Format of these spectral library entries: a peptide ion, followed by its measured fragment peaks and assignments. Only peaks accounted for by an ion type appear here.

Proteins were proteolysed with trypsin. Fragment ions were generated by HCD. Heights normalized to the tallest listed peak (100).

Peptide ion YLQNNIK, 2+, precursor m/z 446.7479
84.080 <30> <immonium K-NH3>; 86.096 <51> <immonium L/I>; 101.071 <9> <immonium Q>; 129.102 <55> <y1-H2O>; 130.086 <19> <y1-NH3>
136.075 <100> <immonium Y>; 147.112 <41> <y1>; 249.159 <51> <a2>; 260.196 <10> <y2>; 488.286 <13> <y4>
599.317 <24> <y5-NH3>; 616.341 <35> <y5>; 633.302 <11> <b5>; 729.424 <22> <y6>
Confidence in the match: 98%

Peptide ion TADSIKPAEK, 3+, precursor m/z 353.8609
84.043 <10> <immonium E-H2O>; 84.080 <59> <immonium K-NH3>; 86.095 <34> <immonium L/I>; 88.038 <6> <immonium D>; 129.101 <100> <y1-H2O>
130.085 <23> <y1-NH3>; 145.096 <42> <a2>; 147.112 <32> <y1>; 155.080 <6> <b2-H2O>; 173.091 <19> <b2>
258.146 <12> <y2-H2O>; 276.156 <12> <y2>; 298.140 <24> <int. PAE>; 347.194 <11> <y3>; 386.733 <11> <y7²⁺>
426.237 <14> <y4-H2O>; 444.246 <65> <y4>; 572.342 <23> <y5>; 685.427 <7> <y6>
Confidence in the match: 99%